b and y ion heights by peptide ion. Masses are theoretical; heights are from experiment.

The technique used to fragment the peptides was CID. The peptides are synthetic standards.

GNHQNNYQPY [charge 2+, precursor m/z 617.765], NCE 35
279.13[0.580] y2+;
407.19[0.020] y3+;
478.70[0.010] b8++;
527.23[0.060] b9++;
551.23[0.020] b5+;
589.25[0.040] y9++;
665.28[0.020] b6+;
828.34[0.090] b7+;
956.40[1.000] b8+

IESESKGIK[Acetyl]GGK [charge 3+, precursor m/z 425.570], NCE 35
216.13[0.010] y4++;
243.13[0.140] b2+;
408.75[0.070] y8++;
431.26[0.030] y4+;
473.27[0.040] y9++;
507.78[0.030] b9++;
516.79[1.000] y10++;
536.29[0.020] b10++;
581.31[0.210] y11++;
601.37[0.010] y6+

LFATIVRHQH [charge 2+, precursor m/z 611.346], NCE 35
261.16[0.206] b2+;
284.14[0.063] y2+;
332.20[0.079] b3+;
395.23[0.048] y6++;
421.19[0.190] y3+;
433.24[0.111] b4+;
445.75[0.302] y7++;
469.78[0.032] b8++;
481.27[0.698] y8++;
533.81[0.698] b9++;
546.33[0.111] b5+;
554.80[0.413] y9++;
577.30[0.460] y4+;
645.40[0.016] b6+;
676.36[0.889] y5+;
789.45[0.381] y6+;
801.50[0.381] b7+;
890.50[0.286] y7+;
938.56[0.603] b8+;
961.53[0.365] y8+;
1066.62[1.000] b9+